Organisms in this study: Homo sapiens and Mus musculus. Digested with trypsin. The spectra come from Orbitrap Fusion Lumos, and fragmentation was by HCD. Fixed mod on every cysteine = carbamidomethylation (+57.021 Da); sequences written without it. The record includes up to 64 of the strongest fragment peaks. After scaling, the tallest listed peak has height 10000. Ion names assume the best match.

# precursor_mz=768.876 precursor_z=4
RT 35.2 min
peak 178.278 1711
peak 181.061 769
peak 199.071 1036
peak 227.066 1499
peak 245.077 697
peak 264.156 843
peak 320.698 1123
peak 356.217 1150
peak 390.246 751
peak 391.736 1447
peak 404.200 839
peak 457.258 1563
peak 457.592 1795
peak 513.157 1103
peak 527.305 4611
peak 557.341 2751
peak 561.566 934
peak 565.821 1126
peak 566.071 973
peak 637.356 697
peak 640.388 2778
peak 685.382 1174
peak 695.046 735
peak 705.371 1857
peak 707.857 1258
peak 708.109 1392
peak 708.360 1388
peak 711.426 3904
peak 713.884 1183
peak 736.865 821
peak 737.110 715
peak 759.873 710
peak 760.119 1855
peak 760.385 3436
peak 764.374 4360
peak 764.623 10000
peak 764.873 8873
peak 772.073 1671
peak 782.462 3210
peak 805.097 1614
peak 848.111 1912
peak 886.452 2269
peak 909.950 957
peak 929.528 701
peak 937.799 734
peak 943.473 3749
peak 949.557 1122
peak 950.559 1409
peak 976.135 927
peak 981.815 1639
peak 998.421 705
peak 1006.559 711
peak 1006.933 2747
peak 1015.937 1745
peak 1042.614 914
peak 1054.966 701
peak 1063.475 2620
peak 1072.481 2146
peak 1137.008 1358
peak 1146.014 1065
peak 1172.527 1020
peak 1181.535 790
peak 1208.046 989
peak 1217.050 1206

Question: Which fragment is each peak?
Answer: 390.246 y3 +RSK; 527.305 y4 +H; 264.156 y4++; 640.388 y5 +I; 320.698 y5++; 711.426 y6 +A; 356.217 y6++; 782.462 y7 +A; 391.736 y7++; 929.528 y8 +F; 1042.614 y9 +L; 772.073 y20+++; 805.097 y21+++ +V; 848.111 y22+++ +E; 886.452 y23+++ +D; 943.473 y25+++ +GN; 707.857 y25++++; 981.815 y26+++ +D; 245.077 b2 +ED; 1015.937 b18++; 1072.481 b19++ +L; 1146.014 b20++ +F; 1181.535 b21++ +A; 1217.050 b22++ +A; 976.135 b26+++; 227.066 b2-H2O; 513.157 b5-H2O; 1006.933 b18-H2O++; 1063.475 b19-H2O++; 1137.008 b20-H2O++; 1172.527 b21-H2O++; 1208.046 b22-H2O++; 764.374 precursor-H2O++++; 764.623 precursor-NH3++++; 708.109 y25++++ isotope; 708.360 y25++++ 2nd isotope; 764.873 precursor-NH3++++ isotope

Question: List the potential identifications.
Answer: EDGNDEVMTPSRPRTTEDLFAAIHRSK
Posterior probability: 99%